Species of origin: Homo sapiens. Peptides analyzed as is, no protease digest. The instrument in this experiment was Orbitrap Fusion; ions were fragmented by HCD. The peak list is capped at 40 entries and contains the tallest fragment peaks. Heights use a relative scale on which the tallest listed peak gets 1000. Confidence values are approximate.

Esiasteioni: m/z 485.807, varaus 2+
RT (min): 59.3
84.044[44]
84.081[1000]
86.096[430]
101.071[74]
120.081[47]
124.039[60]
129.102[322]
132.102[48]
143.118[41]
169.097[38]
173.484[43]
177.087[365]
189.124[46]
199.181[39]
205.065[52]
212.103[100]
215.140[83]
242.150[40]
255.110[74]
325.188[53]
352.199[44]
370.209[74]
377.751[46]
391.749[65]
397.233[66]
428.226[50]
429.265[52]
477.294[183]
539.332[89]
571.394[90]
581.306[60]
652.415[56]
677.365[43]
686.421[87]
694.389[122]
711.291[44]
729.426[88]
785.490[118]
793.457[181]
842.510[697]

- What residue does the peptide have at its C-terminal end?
  The residue is leucine or isoleucine (L/I).

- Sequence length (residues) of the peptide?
  Number of residues: 9.

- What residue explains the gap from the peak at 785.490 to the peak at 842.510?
  Measured gap 57.020 versus residue mass 57.021: a match to glycine (G).

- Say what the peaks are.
  84.081: imm K-NH3; 86.096: imm L/I; 132.102: y1+; 169.097: b2-NH3+; 189.124: y2+; 391.749: b7++; 428.226: int GVDR; 477.294: precursor-NH3++; 571.394: y5+; 686.421: y6+; 785.490: y7+; 842.510: y8+

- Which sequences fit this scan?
  KGVDRLLGL
ID confidence: almost certain
Next best: -

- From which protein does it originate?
  Multiple myeloma tumor-associated protein 2 (MMTAG2, Q9BU76), residues 113 to 121.